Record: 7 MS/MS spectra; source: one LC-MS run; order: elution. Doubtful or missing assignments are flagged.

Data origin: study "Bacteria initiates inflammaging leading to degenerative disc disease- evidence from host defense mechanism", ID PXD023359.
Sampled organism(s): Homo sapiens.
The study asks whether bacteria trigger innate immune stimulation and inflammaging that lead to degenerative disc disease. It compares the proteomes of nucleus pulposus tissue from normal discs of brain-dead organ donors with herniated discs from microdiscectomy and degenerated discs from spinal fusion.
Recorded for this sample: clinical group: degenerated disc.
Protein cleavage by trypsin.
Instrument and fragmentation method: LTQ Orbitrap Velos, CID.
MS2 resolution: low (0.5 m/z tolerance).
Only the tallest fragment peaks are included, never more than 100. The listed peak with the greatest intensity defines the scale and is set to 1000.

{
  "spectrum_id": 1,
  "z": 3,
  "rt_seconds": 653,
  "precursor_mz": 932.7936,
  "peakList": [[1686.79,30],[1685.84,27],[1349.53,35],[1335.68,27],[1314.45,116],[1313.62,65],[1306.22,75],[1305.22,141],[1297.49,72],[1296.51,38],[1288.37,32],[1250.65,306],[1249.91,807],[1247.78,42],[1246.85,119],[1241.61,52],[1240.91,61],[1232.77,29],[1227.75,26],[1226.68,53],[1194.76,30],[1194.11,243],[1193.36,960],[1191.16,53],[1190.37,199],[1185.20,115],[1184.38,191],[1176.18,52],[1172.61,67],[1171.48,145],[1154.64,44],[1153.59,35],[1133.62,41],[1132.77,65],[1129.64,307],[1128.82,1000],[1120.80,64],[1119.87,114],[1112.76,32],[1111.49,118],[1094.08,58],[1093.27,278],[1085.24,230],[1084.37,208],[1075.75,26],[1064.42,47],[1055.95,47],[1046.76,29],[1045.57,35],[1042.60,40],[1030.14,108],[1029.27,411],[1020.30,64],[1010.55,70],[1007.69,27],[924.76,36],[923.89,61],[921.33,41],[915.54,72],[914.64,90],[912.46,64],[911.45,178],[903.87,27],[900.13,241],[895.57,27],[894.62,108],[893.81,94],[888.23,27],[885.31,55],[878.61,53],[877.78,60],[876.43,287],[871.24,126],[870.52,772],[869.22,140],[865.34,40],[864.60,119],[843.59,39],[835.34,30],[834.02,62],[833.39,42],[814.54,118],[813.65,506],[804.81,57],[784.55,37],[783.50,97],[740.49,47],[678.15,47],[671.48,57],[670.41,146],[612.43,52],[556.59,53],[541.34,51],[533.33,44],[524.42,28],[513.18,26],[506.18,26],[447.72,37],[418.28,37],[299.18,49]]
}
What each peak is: -
Hits: no peptide assigned
Neutral mass: 2795.359 Da

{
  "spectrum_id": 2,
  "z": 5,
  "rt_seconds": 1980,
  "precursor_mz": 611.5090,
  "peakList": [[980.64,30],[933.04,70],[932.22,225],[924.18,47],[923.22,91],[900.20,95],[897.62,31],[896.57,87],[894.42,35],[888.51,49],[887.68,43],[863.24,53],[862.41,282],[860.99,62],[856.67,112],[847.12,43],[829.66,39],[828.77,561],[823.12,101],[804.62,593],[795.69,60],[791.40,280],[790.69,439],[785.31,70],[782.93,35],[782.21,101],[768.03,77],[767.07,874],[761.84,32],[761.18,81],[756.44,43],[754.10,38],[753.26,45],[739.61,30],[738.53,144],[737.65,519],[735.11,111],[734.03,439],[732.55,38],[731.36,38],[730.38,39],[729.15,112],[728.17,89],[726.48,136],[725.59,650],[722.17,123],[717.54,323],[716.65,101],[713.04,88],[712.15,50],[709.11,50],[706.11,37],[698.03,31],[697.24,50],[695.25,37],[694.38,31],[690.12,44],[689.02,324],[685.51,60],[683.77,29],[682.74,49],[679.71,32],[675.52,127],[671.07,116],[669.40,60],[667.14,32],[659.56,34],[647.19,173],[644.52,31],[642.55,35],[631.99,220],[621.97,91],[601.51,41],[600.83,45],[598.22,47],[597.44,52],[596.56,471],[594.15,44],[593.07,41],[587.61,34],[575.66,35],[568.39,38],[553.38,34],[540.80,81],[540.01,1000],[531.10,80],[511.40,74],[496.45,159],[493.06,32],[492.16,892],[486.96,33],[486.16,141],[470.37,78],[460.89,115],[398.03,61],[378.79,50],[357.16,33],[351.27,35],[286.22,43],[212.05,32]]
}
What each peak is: 492.16 [y4+], 460.89 [y8++], 496.45 [y9++ +A], 540.01 [y10++ +S], 596.56 [y11++ +L], 631.99 [y12++ +A], 689.02 [y13++ +N], 737.65 [y14++ +P], 734.03 [y20+++], 767.07 [y21+++ +V], 828.77 [y23+++ +NA], 862.41 [y24+++ +T], 286.22 [b3+ +VAD], 357.16 [b4+ +A], 470.37 [b5+ +L], 756.44 [b8+ +TNA], 725.59 [b14++], 896.57 [b17++ +MPN], 932.22 [b18++ +A], 790.69 [y22+++ or b15++], 493.06 [y4+ iso1]
Hits:
- VADALTNAVAH(cam)VDDMPNALSALSDLHAHK (40%)
- VADALTNAVAHVDD(cam)MPNALSALSDLHAHK (15%)
- VADALTNAVAHVDDM(cam)PNALSALSDLHAHK (10%)
- VADALTNAVAHVD(cam)DMPNALSALSDLHAHK (10%)
Same sequence; the site is what is uncertain.
Neutral mass: 3052.509 Da

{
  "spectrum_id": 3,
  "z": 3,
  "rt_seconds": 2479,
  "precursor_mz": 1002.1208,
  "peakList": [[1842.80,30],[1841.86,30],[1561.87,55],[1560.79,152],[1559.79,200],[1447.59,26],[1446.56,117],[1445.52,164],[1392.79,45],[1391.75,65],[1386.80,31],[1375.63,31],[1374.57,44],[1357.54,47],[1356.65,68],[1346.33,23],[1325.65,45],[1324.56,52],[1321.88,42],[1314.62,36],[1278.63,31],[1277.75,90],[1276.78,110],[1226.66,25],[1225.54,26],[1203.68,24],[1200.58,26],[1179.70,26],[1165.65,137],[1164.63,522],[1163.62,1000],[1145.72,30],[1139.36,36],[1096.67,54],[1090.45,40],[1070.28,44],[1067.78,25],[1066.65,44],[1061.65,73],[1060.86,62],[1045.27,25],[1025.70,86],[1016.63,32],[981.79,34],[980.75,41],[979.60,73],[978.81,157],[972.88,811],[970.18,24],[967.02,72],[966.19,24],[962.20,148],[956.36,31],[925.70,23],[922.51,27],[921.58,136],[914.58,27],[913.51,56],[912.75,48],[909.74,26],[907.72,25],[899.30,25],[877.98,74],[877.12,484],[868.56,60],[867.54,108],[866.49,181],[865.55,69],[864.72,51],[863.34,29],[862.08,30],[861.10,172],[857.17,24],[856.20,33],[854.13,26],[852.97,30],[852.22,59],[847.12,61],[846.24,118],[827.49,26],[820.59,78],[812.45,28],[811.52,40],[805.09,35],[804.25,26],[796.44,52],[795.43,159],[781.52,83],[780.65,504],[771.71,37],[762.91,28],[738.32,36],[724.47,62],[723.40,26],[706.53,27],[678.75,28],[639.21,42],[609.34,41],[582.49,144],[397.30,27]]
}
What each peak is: 609.34 [y5+], 724.47 [y6+ +D], 795.43 [y7+ +A], 866.49 [y8+ +A], 1066.65 [y10+ +SL], 1163.62 [y11+ +P], 582.49 [y11++], 1276.78 [y12+ +L], 1391.75 [y13+ +D], 1559.79 [y15+ +PA], 780.65 [y15++], 846.24 [y16++ +M], 972.88 [y26+++], 827.49 [b7+], 956.36 [b8+ +E], 1314.62 [b11+ +NDE], 1445.52 [b12+ +M], 1841.86 [b16+], 921.58 [b16++], 796.44 [y7+ iso1], 867.54 [y8+ iso1], 1067.78 [y10+ iso1], 1164.63 [y11+ iso1], 1277.75 [y12+ iso1], 1392.79 [y13+ iso1], 1446.56 [b12+ iso1], 1560.79 [y15+ iso1], 1842.80 [b16+ iso1]
Hits:
- SH(ox)C(cam)IAE(me)VENDEMPADLPSLAADFVESK (45%)
- SHC(cam)IAE(me)VENDEM(ox)PADLPSLAADFVESK (25%)
- SHC(cam)IAEVE(me)NDEM(ox)PADLPSLAADFVESK (5%)
- SHC(cam)IAEVENDE(me)M(ox)PADLPSLAADFVESK (5%)
Same sequence; the site is what is uncertain.
Neutral mass: 3003.341 Da

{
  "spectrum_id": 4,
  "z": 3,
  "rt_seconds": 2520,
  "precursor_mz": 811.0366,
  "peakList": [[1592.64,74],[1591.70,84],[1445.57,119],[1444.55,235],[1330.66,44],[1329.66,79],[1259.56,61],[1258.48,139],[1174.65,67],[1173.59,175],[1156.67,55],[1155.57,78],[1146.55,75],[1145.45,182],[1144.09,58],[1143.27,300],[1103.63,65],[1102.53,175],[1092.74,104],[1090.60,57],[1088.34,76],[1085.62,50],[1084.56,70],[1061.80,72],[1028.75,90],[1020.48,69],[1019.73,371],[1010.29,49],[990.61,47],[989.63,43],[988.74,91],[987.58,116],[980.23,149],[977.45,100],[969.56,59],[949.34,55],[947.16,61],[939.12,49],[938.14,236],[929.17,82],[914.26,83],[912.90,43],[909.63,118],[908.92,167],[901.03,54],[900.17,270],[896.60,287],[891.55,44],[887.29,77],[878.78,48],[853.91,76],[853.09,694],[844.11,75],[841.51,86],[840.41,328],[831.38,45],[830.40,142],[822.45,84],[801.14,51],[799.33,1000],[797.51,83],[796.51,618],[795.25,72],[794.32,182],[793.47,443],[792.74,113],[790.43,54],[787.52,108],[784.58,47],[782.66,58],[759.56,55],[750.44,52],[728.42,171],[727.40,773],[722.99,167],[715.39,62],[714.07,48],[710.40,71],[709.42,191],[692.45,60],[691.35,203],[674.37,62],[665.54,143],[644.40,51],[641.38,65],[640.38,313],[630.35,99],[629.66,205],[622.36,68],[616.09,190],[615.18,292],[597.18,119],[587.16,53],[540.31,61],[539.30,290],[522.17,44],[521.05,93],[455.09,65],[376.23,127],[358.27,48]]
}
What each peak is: 376.23 [y3+ +QTK], 539.30 [y4+ +Y], 640.38 [y5+ +T], 727.40 [y6+ +S], 840.41 [y7+ +L], 987.58 [y8+ +F], 1102.53 [y9+ +D], 1173.59 [y10+ +A], 759.56 [y13++ +C(pam)GI], 908.92 [y16++ +PTT], 455.09 [b4+], 615.18 [b5+ +C(cam)], 914.26 [b8+ +PTT], 1088.34 [b9+ +C(pam)], 1145.45 [b10+ +G], 1258.48 [b11+ +I], 629.66 [b11++], 1329.66 [b12+ +A], 665.54 [b12++], 1444.55 [b13+ +D], 722.99 [b13++], 1591.70 [b14+ +F], 796.51 [b14++], 853.09 [b15++ +L], 896.60 [b16++ +S], 1028.75 [b18++ +TY], 1092.74 [b19++ +Q], 1143.27 [b20++ +T], 358.27 [y3-H2O+], 622.36 [y5-H2O+], 709.42 [y6-H2O+], 822.45 [y7-H2O+], 969.56 [y8-H2O+], 1084.56 [y9-H2O+], 1155.57 [y10-H2O+], 900.17 [y16-H2O++], 597.18 [b5-H2O+], 787.52 [b14-H2O++], 938.14 [b17-H2O++], 1019.73 [b18-H2O++], 540.31 [y4+ iso1], 641.38 [y5+ iso1], 728.42 [y6+ iso1], 841.51 [y7+ iso1], 988.74 [y8+ iso1], 1103.63 [y9+ iso1], 1146.55 [b10+ iso1], 1156.67 [y10-H2O+ iso1], 1174.65 [y10+ iso1], 1259.56 [b11+ iso1], 1330.66 [b12+ iso1], 1445.57 [b13+ iso1], 1592.64 [b14+ iso1]
Hits:
- FGSYC(cam)PTTC(pam)GIADFLSTYQTK (90%)
Calculated monoisotopic mass: 2430.0872 Da; Precursor mass error: +0.3 ppm; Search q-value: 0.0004; Neutral mass: 2430.088 Da

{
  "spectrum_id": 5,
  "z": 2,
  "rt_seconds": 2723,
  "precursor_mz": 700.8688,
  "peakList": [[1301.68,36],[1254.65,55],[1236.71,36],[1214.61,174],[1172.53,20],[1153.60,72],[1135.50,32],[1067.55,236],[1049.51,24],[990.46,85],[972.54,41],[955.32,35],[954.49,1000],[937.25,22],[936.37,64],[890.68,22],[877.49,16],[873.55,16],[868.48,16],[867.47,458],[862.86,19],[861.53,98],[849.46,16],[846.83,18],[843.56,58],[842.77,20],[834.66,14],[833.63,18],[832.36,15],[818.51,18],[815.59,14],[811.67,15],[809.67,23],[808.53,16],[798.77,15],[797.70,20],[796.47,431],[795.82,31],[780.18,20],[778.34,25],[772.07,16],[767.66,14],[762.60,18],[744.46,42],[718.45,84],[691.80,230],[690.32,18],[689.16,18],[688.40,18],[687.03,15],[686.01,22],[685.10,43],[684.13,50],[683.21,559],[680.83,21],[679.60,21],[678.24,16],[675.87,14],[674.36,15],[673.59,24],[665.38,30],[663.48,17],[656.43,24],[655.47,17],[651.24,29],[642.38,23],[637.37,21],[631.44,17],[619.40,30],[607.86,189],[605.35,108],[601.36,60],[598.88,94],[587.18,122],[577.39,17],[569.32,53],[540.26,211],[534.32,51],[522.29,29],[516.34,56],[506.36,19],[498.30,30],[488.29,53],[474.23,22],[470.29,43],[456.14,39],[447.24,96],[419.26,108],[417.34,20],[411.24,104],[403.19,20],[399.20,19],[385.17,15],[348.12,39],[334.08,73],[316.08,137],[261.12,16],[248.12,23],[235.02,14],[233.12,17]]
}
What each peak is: 248.12 [y2+ +TK], 411.24 [y3+ +Y], 540.26 [y4+ +E], 683.21 [y5+ +E(me)], 796.47 [y6+ +L], 867.47 [y7+ +A], 954.49 [y8+ +S], 1067.55 [y9+ +L], 1214.61 [y10+ +F], 607.86 [y10++], 1301.68 [y11+ +S], 334.08 [b3+ +VSF], 447.24 [b4+ +L], 534.32 [b5+ +S], 605.35 [b6+ +A], 718.45 [b7+ +L], 861.53 [b8+ +E(me)], 990.46 [b9+ +E], 1153.60 [b10+ +Y], 1254.65 [b11+ +T], 522.29 [y4-H2O+], 665.38 [y5-H2O+], 778.34 [y6-H2O+], 1049.51 [y9-H2O+], 598.88 [y10-H2O++], 316.08 [b3-H2O+], 516.34 [b5-H2O+], 843.56 [b8-H2O+], 972.54 [b9-H2O+], 1135.50 [b10-H2O+], 1236.71 [b11-H2O+], 419.26 [a4+], 691.80 [parent-H2O++], 684.13 [y5+ iso1], 868.48 [y7+ iso1], 955.32 [y8+ iso1]
Hits:
- VSFLSALE(me)EYTK (90%)
Calculated monoisotopic mass: 1399.7235 Da; Precursor mass error: -0.3 ppm; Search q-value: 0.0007; Neutral mass: 1399.723 Da

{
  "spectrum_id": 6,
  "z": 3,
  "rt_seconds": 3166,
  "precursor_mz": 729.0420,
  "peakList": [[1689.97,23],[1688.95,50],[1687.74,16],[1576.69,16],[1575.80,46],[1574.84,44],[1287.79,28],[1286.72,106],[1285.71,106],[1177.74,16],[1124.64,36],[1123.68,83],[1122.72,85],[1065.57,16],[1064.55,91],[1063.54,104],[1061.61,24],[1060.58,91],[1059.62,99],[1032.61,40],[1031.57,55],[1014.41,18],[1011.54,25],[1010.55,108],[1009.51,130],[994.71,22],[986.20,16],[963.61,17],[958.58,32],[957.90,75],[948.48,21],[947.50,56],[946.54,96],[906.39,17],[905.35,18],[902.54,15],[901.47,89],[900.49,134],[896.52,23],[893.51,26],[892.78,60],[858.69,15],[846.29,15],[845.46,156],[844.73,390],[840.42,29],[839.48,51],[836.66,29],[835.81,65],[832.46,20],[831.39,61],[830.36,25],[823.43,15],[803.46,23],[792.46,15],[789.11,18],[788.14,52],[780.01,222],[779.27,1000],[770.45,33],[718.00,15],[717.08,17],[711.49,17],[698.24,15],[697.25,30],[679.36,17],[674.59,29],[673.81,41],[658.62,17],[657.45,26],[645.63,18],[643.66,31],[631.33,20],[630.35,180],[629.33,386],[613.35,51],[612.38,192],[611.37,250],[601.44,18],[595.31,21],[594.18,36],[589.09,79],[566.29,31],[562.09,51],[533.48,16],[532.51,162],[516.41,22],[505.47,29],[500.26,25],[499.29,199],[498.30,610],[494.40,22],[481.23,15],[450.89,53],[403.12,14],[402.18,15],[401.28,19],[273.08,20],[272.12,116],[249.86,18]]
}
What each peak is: -
Hits: unassigned
Neutral mass: 2184.104 Da

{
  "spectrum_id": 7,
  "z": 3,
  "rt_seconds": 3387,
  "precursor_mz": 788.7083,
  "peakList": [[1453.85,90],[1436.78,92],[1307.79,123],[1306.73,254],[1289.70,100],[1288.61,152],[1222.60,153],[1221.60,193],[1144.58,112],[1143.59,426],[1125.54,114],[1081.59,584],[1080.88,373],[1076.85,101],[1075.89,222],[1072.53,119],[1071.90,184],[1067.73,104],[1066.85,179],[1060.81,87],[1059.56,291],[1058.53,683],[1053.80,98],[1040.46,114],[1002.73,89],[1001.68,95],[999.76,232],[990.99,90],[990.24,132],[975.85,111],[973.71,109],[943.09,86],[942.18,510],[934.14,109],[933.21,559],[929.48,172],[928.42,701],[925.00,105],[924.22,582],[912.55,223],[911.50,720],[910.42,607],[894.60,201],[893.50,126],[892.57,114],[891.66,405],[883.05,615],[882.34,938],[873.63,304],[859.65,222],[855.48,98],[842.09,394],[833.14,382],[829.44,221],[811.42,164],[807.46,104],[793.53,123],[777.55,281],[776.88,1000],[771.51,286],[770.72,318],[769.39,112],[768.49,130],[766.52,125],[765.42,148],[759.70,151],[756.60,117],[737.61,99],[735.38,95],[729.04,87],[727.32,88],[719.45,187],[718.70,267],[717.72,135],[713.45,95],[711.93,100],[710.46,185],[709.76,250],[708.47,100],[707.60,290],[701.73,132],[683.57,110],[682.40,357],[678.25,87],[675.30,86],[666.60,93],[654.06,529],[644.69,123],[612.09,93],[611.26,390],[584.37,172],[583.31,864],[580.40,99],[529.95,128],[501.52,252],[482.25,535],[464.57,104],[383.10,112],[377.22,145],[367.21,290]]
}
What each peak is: 367.21 [y3+ +YGK], 482.25 [y4+ +D], 583.31 [y5+ +T], 682.40 [y6+ +V], 911.50 [y8+ +QT], 1058.53 [y9+ +F], 529.95 [y9++], 1221.60 [y10+ +Y], 675.30 [y11++ +Q], 1436.78 [y12+ +S], 768.49 [y13++ +V], 933.21 [y16++ +ESL], 829.44 [b7+], 928.42 [b8+ +V], 1143.59 [b10+ +SQ], 654.06 [b11++ +Y], 727.32 [b12++ +F], 842.09 [b14++ +QT], 891.66 [b15++ +V], 942.18 [b16++ +T], 999.76 [b17++ +D], 1080.88 [b18++ +Y], 765.42 [y7-H2O+], 893.50 [y8-H2O+], 811.42 [b7-H2O+], 910.42 [b8-H2O+], 1125.54 [b10-H2O+], 1288.61 [b11-H2O+], 833.14 [b14-H2O++], 611.26 [y10++ or b5-H2O+], 584.37 [y5+ iso1], 683.57 [y6+ iso1], 912.55 [y8+ iso1], 929.48 [b8+ iso1], 1059.56 [y9+ iso1], 1144.58 [b10+ iso1], 1222.60 [y10+ iso1], 1289.70 [b11-H2O+ iso1]
Hits:
- E(me)PC(cam)VESLVSQYFQTVTDYGK (75%)
- EPC(cam)VE(me)SLVSQYFQTVTDYGK (10%)
Same sequence; the site is what is uncertain.
Neutral mass: 2363.103 Da